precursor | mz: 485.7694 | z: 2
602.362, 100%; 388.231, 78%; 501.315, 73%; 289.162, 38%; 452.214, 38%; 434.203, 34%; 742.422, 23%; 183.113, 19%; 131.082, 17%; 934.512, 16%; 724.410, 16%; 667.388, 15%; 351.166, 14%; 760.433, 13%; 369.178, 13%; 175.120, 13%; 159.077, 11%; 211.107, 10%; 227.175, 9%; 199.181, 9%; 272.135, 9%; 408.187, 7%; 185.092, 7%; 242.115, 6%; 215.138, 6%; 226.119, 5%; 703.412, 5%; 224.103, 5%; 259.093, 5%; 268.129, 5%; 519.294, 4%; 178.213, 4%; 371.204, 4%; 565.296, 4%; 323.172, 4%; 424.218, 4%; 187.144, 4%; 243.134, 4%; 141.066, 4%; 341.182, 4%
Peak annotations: y1 +R at 175.120; y2 +N at 289.162; y3 +V at 388.231; y4 +L at 501.315; y5 +T at 602.362; y6 +T at 703.412; y7 +G at 760.433; b2 +[Gln->pyro-Glu]-QV at 211.107; b3 +G at 268.129; b4 +T at 369.178; y2-NH3 at 272.135; y3-NH3 at 371.204; y7-H2O at 742.422; b4-H2O at 351.166; b5-H2O at 452.214; b6-H2O at 565.296; a2 at 183.113; a4 at 341.182; int. GT-CO at 131.082; int. GT-H2O at 141.066; int. GT at 159.077; int. TL-CO at 187.144; int. TL at 215.138
Candidates:
1. [Gln->pyro-Glu]-QVGTTLVNR: firm
Formula: C41H71N13O14; Calculated monoisotopic mass: 969.5243 Da; Intensity explained: 76%; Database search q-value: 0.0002; Protein match: Small ribosomal subunit protein eS1 (Q95V35); Species: Spodoptera frugiperda

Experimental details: Species listed for the study: Spodoptera frugiperda and Trichoplusia ni. Recorded for this sample: strain: High Five; material: cells; extract: tryptic peptides, high pH reversed-phase prefractionated; method: MaxQuant Andromeda peak list, HCD FTMS. Proteolysis was carried out with trypsin. Peaks come from MaxQuant's processed lists, in which most multiply charged fragments are given as 1+.